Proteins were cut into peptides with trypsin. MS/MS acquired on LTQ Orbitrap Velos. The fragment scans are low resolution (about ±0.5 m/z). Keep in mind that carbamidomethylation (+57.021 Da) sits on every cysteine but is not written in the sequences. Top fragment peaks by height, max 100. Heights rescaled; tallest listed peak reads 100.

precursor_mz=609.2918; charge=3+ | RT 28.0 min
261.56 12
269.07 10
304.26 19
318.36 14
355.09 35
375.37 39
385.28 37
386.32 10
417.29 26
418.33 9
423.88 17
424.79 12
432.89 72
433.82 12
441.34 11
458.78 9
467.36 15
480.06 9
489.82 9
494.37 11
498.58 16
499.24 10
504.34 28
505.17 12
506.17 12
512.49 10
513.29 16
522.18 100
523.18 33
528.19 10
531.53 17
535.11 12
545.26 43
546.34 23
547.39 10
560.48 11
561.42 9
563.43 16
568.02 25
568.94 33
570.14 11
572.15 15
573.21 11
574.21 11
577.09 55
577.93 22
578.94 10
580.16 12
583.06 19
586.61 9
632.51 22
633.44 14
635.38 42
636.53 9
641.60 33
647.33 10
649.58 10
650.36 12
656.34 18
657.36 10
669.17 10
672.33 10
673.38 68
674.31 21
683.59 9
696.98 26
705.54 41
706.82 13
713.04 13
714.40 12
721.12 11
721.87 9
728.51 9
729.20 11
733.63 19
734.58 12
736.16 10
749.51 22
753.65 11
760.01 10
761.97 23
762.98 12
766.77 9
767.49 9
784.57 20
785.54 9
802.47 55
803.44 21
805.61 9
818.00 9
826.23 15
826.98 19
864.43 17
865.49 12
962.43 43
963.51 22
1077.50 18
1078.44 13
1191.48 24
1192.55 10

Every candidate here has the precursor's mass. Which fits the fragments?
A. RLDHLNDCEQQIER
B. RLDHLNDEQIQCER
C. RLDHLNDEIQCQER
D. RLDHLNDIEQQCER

A fits best.

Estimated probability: 99%
Peak identities:
mz,ion
304.26,y2
318.36,b5^2+
375.37,b6^2+
385.28,b3
386.32,b3 isotope
417.29,y3
418.33,y3 isotope
432.89,b7^2+
522.18,b4
523.18,b4 isotope
545.26,y4
577.09,b9^2+
635.38,b5
636.53,b5 isotope
641.60,b10^2+
656.34,y5-NH3
657.36,y5-NH3 isotope
673.38,y5
674.31,y5 isotope
705.54,b11^2+
749.51,b6
761.97,b12^2+
802.47,y6
803.44,y6 isotope
864.43,b7
865.49,b7 isotope
962.43,y7
963.51,y7 isotope
1077.50,y8
1078.44,y8 isotope
1191.48,y9
1192.55,y9 isotope